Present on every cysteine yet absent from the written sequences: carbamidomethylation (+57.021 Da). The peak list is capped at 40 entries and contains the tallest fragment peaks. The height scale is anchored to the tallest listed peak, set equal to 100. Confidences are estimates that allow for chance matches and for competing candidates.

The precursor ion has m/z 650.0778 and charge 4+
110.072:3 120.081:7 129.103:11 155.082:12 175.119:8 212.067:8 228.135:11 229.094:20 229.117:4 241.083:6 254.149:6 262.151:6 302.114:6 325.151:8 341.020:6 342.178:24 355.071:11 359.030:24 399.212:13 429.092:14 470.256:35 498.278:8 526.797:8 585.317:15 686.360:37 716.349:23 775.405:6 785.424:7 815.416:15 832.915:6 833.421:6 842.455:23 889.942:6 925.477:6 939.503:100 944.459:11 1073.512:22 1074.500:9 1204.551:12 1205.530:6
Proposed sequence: KETIEDVEEMLNNLPGVTSVHSR (prob. 99%)
Chemical formula: C109H181N31O40S
Mass error: +0.7 ppm
Explained intensity: 74%
Cleavages seen: 15 of 22
Protein match: 26S proteasome non-ATPase regulatory subunit 13 (PSMD13, Q9UNM6)
Residues: 132-154
Taxon: Homo sapiens
Observed mass: 2596.282 Da
Fragment annotation: 175.119 y1, 262.151 y2, 399.212 y3, 498.278 y4, 585.317 y5, 686.360 y6, 785.424 y7, 842.455 y8, 939.503 y9, 470.256 y9 2+, 526.797 y10 2+, 716.349 b6, 815.416 b7, 944.459 b8, 1073.512 b9, 1204.551 b10, 155.082 int. PG, 228.135 int. LN, 229.094 int. NN, 229.117 int. VE, 254.149 int. PGV, 342.178 int. LNN, 110.072 H immonium

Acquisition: The analysed material came from Homo sapiens. Acquired with HCD fragmentation.